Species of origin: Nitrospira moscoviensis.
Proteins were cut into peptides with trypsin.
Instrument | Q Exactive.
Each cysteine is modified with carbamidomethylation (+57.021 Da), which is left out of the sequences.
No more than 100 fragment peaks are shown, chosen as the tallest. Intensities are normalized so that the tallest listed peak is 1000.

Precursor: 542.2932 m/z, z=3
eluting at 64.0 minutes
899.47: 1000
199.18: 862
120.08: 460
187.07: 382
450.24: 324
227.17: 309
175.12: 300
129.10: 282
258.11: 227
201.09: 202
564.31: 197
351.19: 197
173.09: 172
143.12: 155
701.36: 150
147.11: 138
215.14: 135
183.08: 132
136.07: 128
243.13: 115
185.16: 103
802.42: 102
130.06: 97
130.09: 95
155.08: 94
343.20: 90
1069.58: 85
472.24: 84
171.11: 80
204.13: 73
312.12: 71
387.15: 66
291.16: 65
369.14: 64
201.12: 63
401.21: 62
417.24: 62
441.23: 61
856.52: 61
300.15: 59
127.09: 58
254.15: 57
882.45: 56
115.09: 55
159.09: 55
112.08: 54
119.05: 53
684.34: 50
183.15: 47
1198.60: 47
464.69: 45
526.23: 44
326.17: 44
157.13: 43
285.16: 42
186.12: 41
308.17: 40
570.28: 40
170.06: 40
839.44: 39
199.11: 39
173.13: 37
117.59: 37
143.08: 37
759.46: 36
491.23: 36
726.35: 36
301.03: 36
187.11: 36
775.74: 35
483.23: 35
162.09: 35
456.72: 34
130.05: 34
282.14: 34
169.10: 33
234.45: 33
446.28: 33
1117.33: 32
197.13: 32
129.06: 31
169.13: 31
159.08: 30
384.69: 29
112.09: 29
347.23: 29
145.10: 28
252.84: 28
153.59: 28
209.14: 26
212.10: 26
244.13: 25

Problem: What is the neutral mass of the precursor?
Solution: That works out to 1623.858 Da: (m/z − 1.00728) × 3.

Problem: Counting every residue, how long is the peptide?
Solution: Number of residues: 14.

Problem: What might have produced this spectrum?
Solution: LLEAEGIPTHFIER
Conf.: 0.99

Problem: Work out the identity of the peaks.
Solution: 899.47 = y7, 199.18 = a2, 120.08 = F immonium, 187.07 = internal EG, 450.24 = y7++, 227.17 = b2, 175.12 = y1, 258.11 = internal AEG, 201.09 = internal EA, 564.31 = y4, 351.19 = y5++, 173.09 = internal EA-CO, 143.12 = internal GI-CO, 701.36 = y5, 215.14 = internal LE-CO, 183.08 = internal EA-H2O, 243.13 = internal LE, 802.42 = y6, 1069.58 = y9, 171.11 = internal GI, 387.15 = internal EAEG, 417.24 = y3, 441.23 = y7-H2O++, 300.15 = internal EGI, 684.34 = y5-NH3, 199.11 = internal PT, 483.23 = internal PTHF, 282.14 = internal EGI-H2O, 159.08 = internal EG-CO, 112.09 = R-NH3 immonium

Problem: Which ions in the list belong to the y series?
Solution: y1, y3, y4, y5, y6, y7 and y9.

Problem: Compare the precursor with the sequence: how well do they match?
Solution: Calculated m/z 542.2946 implies an error of -2.6 ppm.

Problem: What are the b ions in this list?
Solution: b2.